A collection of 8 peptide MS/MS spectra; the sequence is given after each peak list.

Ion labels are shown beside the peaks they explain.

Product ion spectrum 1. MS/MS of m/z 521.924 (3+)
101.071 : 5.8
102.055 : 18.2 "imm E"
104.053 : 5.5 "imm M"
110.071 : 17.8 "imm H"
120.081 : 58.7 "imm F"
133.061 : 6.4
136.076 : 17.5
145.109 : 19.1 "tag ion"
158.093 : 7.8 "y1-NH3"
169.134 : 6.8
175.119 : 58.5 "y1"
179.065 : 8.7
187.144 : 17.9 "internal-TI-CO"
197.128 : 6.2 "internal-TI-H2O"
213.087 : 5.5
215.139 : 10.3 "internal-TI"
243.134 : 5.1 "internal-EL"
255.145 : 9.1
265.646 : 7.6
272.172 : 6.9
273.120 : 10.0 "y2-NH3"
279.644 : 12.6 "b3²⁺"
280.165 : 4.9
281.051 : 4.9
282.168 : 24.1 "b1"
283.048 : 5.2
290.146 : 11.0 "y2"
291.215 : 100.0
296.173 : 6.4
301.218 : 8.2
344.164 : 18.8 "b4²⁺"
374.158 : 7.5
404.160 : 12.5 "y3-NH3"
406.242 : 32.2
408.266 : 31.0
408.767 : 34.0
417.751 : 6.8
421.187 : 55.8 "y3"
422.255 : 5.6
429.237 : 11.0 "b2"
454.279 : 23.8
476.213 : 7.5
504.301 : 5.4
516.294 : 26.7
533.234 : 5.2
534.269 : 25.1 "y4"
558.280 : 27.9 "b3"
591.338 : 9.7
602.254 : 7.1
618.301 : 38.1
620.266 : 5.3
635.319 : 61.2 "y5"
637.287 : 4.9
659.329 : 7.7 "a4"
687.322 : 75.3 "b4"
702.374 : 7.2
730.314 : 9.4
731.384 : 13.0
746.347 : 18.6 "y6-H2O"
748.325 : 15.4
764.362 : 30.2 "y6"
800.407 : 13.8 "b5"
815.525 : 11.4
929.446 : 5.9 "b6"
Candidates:
  [iTRAQ4plex]-HFEELETIMDR (prob. 0.99)
Backbone bonds with an ion: 10 of 10
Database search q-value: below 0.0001
Measured neutral mass: 1562.750 Da

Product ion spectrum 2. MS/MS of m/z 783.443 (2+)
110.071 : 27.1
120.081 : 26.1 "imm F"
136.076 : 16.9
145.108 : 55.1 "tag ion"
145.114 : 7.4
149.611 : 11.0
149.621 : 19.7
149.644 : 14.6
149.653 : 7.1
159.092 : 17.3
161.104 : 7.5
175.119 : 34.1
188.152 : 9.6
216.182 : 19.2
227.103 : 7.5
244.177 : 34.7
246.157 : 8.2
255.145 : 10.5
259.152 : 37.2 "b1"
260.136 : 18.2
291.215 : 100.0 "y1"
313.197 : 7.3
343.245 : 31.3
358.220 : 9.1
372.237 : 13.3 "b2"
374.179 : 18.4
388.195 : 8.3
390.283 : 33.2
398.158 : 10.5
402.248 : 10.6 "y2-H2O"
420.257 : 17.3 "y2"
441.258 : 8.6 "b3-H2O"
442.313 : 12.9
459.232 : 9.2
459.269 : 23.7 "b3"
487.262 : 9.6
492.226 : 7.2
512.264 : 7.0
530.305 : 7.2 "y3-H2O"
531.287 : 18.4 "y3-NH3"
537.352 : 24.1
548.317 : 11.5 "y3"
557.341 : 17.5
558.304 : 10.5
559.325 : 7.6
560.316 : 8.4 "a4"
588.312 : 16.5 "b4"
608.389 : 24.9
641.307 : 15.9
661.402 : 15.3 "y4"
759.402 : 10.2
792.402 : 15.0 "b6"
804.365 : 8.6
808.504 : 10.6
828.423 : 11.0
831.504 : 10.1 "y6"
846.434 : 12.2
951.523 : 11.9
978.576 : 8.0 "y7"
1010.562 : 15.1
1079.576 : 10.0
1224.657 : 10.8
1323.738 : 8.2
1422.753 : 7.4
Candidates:
  [iTRAQ4plex]-NLSEFGLIQEK[iTRAQ4plex] (prob. 0.99)
Backbone bonds with an ion: 10 of 10
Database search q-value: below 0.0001
Measured neutral mass: 1564.871 Da

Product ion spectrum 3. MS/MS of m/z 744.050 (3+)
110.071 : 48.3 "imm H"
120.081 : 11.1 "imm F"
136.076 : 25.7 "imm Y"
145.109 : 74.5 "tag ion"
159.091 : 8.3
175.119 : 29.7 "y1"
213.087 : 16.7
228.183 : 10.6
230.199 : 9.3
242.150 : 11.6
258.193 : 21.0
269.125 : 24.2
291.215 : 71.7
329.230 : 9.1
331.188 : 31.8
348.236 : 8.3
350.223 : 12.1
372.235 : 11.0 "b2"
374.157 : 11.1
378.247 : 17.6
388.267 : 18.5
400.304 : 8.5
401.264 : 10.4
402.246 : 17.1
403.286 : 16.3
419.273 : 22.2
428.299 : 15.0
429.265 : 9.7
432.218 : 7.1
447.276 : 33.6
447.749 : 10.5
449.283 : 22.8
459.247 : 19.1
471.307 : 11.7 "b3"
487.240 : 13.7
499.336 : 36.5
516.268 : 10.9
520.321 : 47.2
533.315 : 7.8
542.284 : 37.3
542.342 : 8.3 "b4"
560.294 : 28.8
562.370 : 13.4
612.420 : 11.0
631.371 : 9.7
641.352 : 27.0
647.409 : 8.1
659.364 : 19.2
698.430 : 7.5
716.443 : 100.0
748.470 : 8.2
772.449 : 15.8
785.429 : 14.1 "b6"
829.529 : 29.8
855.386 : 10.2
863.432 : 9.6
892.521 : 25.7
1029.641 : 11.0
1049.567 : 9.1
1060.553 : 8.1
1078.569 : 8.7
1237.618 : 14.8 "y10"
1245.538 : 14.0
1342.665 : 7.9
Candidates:
  [iTRAQ4plex]-VQVAQDHAPAEFYLQVDR (prob. 0.90)
Backbone bonds with an ion: 6 of 17
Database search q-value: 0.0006
Measured neutral mass: 2229.128 Da

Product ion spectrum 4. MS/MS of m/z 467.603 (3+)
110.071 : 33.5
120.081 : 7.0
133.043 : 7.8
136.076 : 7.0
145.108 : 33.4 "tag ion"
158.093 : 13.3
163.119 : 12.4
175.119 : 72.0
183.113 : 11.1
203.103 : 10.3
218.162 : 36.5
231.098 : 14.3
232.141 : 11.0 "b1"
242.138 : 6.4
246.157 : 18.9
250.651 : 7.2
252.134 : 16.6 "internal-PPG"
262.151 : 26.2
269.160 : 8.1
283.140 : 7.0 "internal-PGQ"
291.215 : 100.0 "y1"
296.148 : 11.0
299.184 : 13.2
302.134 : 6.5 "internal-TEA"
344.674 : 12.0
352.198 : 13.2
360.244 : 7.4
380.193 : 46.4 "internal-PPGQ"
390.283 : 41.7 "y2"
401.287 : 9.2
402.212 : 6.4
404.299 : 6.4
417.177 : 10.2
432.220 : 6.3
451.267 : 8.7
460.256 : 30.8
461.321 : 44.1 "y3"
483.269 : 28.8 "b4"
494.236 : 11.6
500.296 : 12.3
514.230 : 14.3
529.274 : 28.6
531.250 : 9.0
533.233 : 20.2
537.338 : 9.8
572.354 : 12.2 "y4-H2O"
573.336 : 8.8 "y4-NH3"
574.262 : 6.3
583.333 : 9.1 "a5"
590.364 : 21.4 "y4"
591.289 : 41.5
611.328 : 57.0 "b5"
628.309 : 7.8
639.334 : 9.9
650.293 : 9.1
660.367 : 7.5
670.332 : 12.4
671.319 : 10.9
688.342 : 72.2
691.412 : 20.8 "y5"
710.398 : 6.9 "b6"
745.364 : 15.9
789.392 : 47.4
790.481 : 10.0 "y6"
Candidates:
  [iTRAQ4plex]-SPPGQVTEAVK[iTRAQ4plex] (prob. 0.99)
Backbone bonds with an ion: 8 of 10
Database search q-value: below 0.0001
Measured neutral mass: 1399.787 Da

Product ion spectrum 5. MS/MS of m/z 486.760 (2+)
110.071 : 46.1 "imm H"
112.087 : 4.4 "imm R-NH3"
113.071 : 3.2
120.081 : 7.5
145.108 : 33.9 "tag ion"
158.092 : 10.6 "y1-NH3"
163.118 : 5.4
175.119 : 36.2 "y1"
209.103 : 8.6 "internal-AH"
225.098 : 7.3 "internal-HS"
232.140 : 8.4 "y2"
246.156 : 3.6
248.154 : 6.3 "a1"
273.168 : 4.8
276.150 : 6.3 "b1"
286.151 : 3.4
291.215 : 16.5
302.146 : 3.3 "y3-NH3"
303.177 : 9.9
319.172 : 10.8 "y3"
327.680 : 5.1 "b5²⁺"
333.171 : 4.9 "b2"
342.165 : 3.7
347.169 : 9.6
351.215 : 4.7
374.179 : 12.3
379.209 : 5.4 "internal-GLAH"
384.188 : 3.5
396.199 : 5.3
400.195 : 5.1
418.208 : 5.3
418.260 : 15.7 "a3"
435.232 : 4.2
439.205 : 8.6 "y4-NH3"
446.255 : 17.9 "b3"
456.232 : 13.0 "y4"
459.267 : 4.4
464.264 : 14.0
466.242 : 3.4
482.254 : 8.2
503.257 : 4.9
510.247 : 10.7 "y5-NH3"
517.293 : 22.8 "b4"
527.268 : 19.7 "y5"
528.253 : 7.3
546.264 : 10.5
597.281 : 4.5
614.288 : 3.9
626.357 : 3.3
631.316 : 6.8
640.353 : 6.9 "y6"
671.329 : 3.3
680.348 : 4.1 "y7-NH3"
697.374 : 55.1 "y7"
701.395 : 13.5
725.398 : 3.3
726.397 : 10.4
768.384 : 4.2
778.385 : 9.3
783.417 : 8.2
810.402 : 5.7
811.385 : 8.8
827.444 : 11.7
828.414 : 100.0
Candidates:
  [iTRAQ4plex]-MGLAHSGR (prob. 0.99)
Backbone bonds with an ion: 7 of 7
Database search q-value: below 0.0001
Measured neutral mass: 971.505 Da

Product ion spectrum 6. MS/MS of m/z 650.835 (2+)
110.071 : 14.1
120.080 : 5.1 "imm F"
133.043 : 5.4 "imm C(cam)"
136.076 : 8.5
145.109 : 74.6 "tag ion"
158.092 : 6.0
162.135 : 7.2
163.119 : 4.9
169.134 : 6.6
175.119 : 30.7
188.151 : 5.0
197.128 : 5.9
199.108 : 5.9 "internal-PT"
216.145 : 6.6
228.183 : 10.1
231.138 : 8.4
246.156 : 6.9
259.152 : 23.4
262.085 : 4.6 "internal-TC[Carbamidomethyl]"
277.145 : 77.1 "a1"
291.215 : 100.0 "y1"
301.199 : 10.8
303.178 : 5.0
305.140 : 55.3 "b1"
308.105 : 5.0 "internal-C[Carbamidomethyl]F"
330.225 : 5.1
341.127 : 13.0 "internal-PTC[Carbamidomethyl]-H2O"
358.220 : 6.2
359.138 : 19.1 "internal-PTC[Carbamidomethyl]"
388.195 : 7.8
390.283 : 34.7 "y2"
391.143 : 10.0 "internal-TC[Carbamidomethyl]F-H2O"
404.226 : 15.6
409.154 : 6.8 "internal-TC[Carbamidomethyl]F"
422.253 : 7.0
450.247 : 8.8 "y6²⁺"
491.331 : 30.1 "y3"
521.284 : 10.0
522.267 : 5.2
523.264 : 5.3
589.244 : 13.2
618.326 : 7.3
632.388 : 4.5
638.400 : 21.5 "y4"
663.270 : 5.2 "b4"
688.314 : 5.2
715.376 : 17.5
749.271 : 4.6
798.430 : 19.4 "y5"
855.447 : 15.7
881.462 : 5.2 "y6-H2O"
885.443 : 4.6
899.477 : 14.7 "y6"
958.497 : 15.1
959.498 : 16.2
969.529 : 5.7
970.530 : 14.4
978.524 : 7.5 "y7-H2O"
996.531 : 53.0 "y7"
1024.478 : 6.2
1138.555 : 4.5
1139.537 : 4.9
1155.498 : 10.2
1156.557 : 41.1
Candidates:
  [iTRAQ4plex]-C[Carbamidomethyl]PTC[Carbamidomethyl]FTVK[iTRAQ4plex] (prob. 0.99)
Backbone bonds with an ion: 7 of 7
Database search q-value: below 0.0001
Measured neutral mass: 1299.655 Da

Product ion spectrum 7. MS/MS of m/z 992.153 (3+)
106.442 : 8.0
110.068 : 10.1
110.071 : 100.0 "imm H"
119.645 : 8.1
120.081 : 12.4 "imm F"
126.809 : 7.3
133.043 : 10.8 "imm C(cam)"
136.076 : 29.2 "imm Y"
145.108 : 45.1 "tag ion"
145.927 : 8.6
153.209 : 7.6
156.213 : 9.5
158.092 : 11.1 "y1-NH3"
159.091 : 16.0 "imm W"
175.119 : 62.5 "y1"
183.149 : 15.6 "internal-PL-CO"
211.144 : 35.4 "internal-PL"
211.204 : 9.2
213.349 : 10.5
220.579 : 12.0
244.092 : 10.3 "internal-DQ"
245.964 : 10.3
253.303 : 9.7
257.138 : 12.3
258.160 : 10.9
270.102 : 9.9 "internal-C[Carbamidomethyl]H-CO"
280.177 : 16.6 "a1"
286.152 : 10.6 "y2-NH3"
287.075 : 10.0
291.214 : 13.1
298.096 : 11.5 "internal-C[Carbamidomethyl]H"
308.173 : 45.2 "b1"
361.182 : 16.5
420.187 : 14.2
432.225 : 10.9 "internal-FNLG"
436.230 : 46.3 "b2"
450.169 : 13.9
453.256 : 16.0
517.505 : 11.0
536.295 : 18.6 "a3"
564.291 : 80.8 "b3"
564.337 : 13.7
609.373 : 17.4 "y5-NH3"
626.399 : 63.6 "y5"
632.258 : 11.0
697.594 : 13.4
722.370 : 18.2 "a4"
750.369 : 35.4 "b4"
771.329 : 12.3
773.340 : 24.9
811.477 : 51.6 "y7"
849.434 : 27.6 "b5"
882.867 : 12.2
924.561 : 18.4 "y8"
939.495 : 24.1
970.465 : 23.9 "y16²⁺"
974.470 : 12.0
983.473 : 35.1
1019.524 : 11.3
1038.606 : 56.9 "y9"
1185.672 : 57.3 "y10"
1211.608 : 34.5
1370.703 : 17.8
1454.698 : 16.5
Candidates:
  [iTRAQ4plex]-YQQWVEGVDQDC[Carbamidomethyl]HFNLGQPLIQR (prob. 0.99)
Backbone bonds with an ion: 12 of 22
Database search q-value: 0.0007
Measured neutral mass: 2973.437 Da

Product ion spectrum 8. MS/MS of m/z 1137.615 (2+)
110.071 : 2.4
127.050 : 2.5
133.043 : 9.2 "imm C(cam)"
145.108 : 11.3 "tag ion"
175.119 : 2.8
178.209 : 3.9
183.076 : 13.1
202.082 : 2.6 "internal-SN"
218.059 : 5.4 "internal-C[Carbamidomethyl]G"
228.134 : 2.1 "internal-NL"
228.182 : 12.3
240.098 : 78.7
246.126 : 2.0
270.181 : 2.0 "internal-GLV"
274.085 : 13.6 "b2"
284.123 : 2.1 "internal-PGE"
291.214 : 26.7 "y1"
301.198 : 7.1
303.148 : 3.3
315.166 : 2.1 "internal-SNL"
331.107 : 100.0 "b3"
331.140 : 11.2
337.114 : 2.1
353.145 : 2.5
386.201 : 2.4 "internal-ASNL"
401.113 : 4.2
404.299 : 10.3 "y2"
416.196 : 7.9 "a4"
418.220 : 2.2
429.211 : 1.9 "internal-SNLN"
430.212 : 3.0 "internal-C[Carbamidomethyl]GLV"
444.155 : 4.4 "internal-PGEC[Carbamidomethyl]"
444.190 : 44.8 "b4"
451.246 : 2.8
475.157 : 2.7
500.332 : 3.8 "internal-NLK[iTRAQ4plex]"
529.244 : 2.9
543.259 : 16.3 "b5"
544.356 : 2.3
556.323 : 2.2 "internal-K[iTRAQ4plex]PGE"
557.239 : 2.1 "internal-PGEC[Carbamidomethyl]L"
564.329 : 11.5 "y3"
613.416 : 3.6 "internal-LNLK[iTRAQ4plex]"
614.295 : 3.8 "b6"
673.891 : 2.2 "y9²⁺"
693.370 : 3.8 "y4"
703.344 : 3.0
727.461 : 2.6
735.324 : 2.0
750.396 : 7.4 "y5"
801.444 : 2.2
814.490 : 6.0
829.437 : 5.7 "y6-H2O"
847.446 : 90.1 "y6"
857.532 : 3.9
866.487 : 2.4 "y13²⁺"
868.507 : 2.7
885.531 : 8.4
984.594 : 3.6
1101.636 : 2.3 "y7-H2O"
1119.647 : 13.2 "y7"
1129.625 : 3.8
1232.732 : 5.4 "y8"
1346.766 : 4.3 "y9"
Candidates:
  [Acetyl]-AC[Carbamidomethyl]GLVASNLNLK[iTRAQ4plex]PGEC[Carbamidomethyl]LK[iTRAQ4plex] (prob. 0.99)
Backbone bonds with an ion: 14 of 17
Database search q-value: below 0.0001
Measured neutral mass: 2273.215 Da

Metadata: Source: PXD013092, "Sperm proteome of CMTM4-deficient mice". Source species: Mus musculus. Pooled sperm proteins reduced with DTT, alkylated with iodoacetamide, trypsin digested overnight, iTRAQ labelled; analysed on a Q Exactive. Sample details: material: sperm; itraq mix: Cmtm4 knockout and wild type. Enzyme used for proteolysis: trypsin. The measurements were made on Q Exactive.